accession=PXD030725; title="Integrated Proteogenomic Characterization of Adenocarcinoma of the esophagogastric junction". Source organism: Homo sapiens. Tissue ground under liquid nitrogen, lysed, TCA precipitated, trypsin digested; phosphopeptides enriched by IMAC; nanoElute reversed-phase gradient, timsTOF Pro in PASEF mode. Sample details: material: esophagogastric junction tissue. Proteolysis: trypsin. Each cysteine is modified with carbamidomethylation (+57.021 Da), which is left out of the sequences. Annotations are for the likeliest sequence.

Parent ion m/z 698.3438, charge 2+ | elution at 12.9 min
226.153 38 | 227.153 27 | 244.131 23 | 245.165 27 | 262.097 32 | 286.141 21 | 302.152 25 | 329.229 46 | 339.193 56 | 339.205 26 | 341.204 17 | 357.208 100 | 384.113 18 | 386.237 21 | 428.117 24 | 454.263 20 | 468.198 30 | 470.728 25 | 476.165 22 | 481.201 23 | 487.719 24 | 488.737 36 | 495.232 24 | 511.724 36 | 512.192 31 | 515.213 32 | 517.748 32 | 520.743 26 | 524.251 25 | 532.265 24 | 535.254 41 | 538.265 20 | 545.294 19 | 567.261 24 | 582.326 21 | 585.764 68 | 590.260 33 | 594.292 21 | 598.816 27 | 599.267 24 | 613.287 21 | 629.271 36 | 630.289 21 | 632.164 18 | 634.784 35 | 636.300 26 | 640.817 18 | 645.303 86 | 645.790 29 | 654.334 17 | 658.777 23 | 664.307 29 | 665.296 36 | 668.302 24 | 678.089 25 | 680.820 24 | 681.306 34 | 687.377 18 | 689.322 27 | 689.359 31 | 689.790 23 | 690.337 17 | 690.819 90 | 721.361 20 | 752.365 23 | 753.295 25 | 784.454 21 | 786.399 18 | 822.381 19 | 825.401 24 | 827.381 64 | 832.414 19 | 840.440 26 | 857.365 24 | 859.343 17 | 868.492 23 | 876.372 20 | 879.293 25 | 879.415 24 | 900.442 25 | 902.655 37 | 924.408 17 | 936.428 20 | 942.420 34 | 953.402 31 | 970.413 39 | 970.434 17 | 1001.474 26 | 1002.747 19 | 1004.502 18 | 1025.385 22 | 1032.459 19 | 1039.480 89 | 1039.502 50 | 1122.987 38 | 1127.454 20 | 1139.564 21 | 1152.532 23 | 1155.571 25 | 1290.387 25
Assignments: 244.131 b2 | 262.097 y2 | 339.205 b3-H2O | 357.208 b3 | 454.263 b4 | 511.724 y9-NH3^2 | 582.326 b5 | 599.267 y5 | 640.817 y11^2 | 924.408 y8-H2O | 942.420 y8 | 1039.480 y9
Ranking:
1. DKLPQSQLSHQD 25%
2. something unlisted 75%
Observed mass: 1394.673 Da